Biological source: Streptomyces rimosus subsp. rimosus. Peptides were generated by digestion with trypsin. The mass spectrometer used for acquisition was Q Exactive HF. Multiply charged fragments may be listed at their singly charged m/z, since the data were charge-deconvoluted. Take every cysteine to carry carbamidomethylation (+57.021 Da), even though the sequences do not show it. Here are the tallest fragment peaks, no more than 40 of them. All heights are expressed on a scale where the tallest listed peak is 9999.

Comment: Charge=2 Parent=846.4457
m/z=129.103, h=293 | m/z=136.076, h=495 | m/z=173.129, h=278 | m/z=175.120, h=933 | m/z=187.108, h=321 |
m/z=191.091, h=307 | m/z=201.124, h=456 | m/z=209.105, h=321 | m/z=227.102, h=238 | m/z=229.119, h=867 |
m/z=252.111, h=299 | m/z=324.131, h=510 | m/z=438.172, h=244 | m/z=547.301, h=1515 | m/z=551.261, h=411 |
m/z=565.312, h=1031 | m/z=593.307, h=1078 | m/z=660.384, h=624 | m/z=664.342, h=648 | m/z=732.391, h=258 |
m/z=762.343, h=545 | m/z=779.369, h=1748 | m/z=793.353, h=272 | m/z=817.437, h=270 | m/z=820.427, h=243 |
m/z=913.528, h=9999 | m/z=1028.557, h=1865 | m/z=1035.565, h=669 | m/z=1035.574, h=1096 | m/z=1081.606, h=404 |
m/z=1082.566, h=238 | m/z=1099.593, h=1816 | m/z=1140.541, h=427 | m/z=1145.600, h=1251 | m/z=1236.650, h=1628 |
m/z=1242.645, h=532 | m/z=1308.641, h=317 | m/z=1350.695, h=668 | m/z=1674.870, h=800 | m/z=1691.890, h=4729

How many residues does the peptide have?
It contains 16 residues.

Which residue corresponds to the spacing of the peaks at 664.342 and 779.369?
The difference is 115.027, which corresponds to aspartate (D), residue mass 115.027.

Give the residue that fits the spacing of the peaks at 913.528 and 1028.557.
Between the peaks lies a gap of 115.029, matching aspartate (D), for which the residue mass is 115.027.

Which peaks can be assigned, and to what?
175.120: y1; 547.301: y5; 660.384: y6; 913.528: y9; 1028.557: y10; 1099.593: y11; 1236.650: y12; 1350.695: y13; 732.391: y14 2+; 229.119: b2; 593.307: b5; 664.342: b6; 779.369: b7; 1145.600: b11; 1242.645: b12; 1082.566: y11-NH3; 762.343: b7-NH3; 201.124: a2; 565.312: a5; 1691.890: precursor; 209.105: int(HA); 252.111: int(NH); 324.131: int(HAD); 438.172: int(NHAD)

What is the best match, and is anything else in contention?
VELNHADPGVLPAGFR
Estimated probability: 99%

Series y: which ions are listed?
y1, y5, y6, y9, y10, y11, y12, y13 and y14.

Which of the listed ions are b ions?
b2, b5, b6, b7, b11 and b12.

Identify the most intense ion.
The ion observed at m/z 913.528 is y9. It represents the last 9 residues (PGVLPAGFR), charge 1+.